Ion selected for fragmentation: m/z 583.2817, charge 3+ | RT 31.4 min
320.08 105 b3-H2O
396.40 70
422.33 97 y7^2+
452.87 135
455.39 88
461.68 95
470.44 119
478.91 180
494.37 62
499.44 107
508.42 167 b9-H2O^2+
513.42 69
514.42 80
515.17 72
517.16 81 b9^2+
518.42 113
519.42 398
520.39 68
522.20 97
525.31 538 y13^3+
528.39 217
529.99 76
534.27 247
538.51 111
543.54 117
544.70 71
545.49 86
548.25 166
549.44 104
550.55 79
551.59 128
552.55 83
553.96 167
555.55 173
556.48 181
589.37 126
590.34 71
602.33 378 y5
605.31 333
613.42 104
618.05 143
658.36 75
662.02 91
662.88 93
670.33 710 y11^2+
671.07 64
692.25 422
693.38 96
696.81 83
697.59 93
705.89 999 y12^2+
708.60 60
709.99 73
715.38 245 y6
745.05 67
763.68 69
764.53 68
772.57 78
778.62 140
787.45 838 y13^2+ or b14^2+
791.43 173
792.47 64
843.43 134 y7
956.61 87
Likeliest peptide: SSYASQH[Carbamidomethyl]SQLGQELR (prob. 45%)
Measured neutral mass: 1746.823 Da

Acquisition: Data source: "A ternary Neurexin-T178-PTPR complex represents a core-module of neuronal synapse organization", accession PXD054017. Organisms in this study: Mus musculus and Rattus norvegicus. Recorded for this sample: material: brain membrane fraction; treatment: affinity purification with anti-RTN4R; method: Orbitrap Elite, CID top10. Cleaved with trypsin. Fragment m/z values are accurate only to about 0.5.